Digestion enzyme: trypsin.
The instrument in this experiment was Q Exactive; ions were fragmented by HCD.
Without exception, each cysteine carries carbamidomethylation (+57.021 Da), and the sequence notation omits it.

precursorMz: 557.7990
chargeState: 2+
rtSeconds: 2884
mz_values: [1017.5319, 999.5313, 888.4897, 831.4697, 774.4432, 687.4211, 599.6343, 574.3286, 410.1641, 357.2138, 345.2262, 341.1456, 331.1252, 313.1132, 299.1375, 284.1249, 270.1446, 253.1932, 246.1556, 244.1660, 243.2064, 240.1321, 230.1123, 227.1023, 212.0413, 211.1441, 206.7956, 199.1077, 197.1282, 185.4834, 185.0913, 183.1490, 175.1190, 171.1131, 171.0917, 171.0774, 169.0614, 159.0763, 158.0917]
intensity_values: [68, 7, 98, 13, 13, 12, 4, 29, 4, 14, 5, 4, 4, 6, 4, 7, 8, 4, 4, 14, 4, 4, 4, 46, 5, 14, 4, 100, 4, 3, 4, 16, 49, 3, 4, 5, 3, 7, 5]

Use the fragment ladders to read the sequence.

The precursor, m/z 557.7990 with charge state 2+, has neutral mass 1113.583 Da.

y series from the C-terminal end, starting value H2O + H+ (19.018):
y1 175.1190: +156.1012 = R
y2 246.1556: +71.0366 = A
y3 345.2262: +99.0706 = V
y5 574.3286: +229.1024 = a gap that may be Q + T (this step gives no order)
y6 687.4211: +113.0925 = L/I
y7 774.4432: +87.0221 = S
y8 831.4697: +57.0265 = G
y9 888.4897: +57.0200 = G
y10 1017.5319: +129.0422 = E
The whole peptide (MH+) lies 97.06 above the last y ion, matching P

b series, read from the N-terminus, starting from a proton (1.007):
b2 227.1023: +226.0950 = a gap that may be E + P (this step gives no order)
b3 284.1249: +57.0226 = G
b4 341.1456: +57.0207 = G

Putting the steps together: PEGGSL(229.1024 Da)VAR. This is not a full sequence. Each L may be isoleucine.

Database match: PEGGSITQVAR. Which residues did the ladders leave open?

229.1024 Da is TQ, whose residues add up to 229.106.
Peptide mass: 1113.578 Da (calculated).

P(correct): 0.99
Annotation: 158.0917: y1-NH3 | 171.1131: internal-VA | 175.1190: y1 | 199.1077: a2 | 227.1023: b2 | 230.1123: internal-TQ | 246.1556: y2 | 284.1249: b3 | 331.1252: internal-EGGS | 341.1456: b4 | 345.2262: y3 | 410.1641: b5-H2O | 574.3286: y5 | 687.4211: y6 | 774.4432: y7 | 831.4697: y8 | 888.4897: y9 | 999.5313: y10-H2O | 1017.5319: y10